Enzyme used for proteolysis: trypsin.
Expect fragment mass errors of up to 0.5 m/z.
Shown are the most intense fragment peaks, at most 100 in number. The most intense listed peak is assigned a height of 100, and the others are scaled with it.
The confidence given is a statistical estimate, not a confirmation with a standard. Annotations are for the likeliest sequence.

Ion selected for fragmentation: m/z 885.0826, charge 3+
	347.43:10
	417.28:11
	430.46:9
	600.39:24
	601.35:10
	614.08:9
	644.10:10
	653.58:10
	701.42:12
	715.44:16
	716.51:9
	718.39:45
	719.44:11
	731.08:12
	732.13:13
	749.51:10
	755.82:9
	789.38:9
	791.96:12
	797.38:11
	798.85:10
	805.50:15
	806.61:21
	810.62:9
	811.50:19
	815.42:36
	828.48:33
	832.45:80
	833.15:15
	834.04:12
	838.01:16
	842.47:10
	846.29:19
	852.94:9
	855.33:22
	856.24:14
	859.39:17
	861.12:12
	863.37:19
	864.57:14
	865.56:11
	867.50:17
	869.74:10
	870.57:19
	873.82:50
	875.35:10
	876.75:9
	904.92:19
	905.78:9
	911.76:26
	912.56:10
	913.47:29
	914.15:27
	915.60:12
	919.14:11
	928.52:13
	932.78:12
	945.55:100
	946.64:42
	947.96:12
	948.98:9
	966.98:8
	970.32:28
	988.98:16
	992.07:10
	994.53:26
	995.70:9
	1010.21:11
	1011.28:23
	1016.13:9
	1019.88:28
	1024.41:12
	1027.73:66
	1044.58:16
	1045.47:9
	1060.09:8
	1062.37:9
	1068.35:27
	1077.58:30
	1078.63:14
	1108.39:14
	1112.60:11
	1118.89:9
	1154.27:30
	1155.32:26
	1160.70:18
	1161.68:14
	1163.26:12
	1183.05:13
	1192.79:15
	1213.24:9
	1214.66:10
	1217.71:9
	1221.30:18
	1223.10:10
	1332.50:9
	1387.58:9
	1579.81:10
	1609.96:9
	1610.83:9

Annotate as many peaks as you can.
y7 (718.39), y8 (832.45), y9 (945.55), y10 (1044.58), y13^2 (653.58), y18^2 (913.47), y20^2 (1027.73), y22^2 (1112.60), y23^2 (1163.26), b6 (600.39), b7 (715.44), b8 (828.48), b9 (915.60), b11 (1160.70), b12 (1217.71), b15^2 (732.13), b16^2 (805.50), b18^2 (911.76), b23^2 (1154.27), y8-NH3 (815.42), y9-NH3 (928.52), b8-NH3 (811.50), b6 iso1 (601.35), b7 iso1 (716.51), y7 iso1 (719.44), y9 iso1 (946.64), y10 iso1 (1045.47), b11 iso1 (1161.68)

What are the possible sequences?
INTTAVDLSNMGMGGFVINGENAGDR
Assignment confidence: 99%

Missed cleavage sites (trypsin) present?
No missed sites.

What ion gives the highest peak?
m/z 945.55 is y9: the last 9 residues (INGENAGDR), charge 1+.

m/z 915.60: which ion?
That peak, m/z 915.60, is b9: the first 9 residues (INTTAVDLS), charge 1+.